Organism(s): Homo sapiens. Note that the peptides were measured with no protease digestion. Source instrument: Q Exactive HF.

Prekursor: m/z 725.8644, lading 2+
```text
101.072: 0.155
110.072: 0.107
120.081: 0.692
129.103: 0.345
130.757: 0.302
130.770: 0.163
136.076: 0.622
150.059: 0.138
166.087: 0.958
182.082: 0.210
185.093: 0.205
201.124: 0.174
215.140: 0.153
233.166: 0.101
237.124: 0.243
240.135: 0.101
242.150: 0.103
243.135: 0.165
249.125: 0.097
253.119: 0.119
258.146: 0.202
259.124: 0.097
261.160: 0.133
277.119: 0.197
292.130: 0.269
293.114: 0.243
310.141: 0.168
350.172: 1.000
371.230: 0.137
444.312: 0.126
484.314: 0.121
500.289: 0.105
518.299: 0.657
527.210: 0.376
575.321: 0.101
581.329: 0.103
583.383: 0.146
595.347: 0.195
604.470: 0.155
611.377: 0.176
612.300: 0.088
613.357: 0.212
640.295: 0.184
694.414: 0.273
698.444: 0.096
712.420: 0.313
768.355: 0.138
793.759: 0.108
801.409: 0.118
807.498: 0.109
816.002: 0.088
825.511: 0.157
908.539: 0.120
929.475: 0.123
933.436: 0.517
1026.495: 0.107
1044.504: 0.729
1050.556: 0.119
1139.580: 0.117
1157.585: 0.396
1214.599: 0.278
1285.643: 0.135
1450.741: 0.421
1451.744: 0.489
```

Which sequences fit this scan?
KEFLPEGQDIGAF, 0.99

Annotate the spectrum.
immonium Q = 101.072; immonium F = 120.081; y(1) = 166.087; y(2) = 237.124; b(2)-H2O = 240.135; internal-IGA = 242.150; b(2) = 258.146; b(4)-H2O = 500.289; b(4) = 518.299; internal-PEGQD = 527.210; internal-PEGQDI = 640.295; b(7) = 801.409; b(8) = 929.475; y(9) = 933.436; b(9)-H2O = 1026.495; b(9) = 1044.504; b(10)-H2O = 1139.580; b(10) = 1157.585; b(11) = 1214.599; b(12) = 1285.643